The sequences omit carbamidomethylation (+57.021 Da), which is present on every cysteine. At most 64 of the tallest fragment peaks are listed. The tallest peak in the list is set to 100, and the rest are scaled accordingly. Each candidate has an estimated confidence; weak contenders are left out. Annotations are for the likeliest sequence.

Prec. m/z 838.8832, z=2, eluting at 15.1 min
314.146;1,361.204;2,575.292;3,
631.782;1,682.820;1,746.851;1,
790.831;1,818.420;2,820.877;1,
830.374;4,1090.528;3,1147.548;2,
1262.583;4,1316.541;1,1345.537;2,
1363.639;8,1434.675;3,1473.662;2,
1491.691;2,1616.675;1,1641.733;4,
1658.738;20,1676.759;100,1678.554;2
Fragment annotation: 314.146 b4; 361.204 y3; 818.420 y8; 830.374 precursor-NH3^2+; 1090.528 y11; 1147.548 y12; 1262.583 y13; 1363.639 y14; 1434.675 y15; 1473.662 y16-H2O; 1491.691 y16; 1676.759 precursor
Proposed peptide: ANGATN[+0.9840]GGTNGSVDVDVK
Estimated probability: 90%
Mods: deamidation on N6 | Formula: C66H109N21O30 | Bonds covered: 8 of 17 | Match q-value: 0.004 | Source protein: PhoD-like phosphatase domain-containing protein (PDIGIT_LOCUS5597, A0A9W4XTS9) | Taxon: Periconia digitata | Observed mass: 1675.752 Da | Order not shown by the fragments: A1-N2, G8-N10, G11-V15, D16-K18

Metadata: Derived from Periconia digitata. Recorded for this sample: strain: Y3 (CNCM I-4278); material: mycelium. Enzyme used for proteolysis: trypsin. Tandem mass spectra were obtained on timsTOF Pro.